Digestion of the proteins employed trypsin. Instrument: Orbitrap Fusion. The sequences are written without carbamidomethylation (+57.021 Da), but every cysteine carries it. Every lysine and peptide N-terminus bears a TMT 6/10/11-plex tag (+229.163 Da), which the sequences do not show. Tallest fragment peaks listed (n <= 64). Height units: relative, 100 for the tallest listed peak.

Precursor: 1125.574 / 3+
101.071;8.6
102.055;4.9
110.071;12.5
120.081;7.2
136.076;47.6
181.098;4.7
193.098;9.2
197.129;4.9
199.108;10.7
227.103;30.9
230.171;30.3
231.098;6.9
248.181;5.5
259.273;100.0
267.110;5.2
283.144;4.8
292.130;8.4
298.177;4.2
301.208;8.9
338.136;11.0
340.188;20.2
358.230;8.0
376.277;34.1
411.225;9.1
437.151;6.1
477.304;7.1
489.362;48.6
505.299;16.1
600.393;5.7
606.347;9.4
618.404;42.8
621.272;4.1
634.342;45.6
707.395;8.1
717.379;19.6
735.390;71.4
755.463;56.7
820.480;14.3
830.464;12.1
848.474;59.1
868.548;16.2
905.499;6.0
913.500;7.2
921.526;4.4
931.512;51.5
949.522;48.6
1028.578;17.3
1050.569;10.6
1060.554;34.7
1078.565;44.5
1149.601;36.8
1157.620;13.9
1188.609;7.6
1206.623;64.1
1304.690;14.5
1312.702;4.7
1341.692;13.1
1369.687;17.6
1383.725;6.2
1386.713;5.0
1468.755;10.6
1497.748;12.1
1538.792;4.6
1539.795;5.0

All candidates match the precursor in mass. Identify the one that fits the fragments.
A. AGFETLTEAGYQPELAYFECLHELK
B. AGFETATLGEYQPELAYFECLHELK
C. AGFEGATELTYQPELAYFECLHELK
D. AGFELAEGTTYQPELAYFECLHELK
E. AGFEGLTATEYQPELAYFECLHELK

It's A: AGFETLTEAGYQPELAYFECLHELK.

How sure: secure, 99%
Fragment ions:
| m/z | ion |
|---|---|
| 376.277 | y1 |
| 489.362 | y2 |
| 618.404 | y3 |
| 755.463 | y4 |
| 868.548 | y5 |
| 1028.578 | y6 |
| 1157.620 | y7 |
| 1304.690 | y8 |
| 1538.792 | y10 |
| 301.208 | b1 |
| 358.230 | b2 |
| 505.299 | b3 |
| 634.342 | b4 |
| 735.390 | b5 |
| 848.474 | b6 |
| 949.522 | b7 |
| 1078.565 | b8 |
| 1149.601 | b9 |
| 1206.623 | b10 |
| 1369.687 | b11 |
| 1497.748 | b12 |
| 600.393 | y3-H2O |
| 717.379 | b5-H2O |
| 830.464 | b6-H2O |
| 931.512 | b7-H2O |
| 1060.554 | b8-H2O |
| 1188.609 | b10-H2O |
| 477.304 | a3 |
| 606.347 | a4 |
| 707.395 | a5 |
| 820.480 | a6 |
| 921.526 | a7 |
| 1050.569 | a8 |
| 1341.692 | a11 |
| 199.108 | internal PE-CO |
| 227.103 | internal PE |
| 231.098 | internal ET |
| 267.110 | internal HE |
| 292.130 | internal YQ |
| 340.188 | internal PEL |
| 411.225 | internal PELA |
| 437.151 | internal FEC |
| 101.071 | immonium Q |
| 102.055 | immonium E |
| 110.071 | immonium H |
| 120.081 | immonium F |
| 136.076 | immonium Y |
| 230.171 | cleaved tag |
| 1539.795 | y10 iso1 |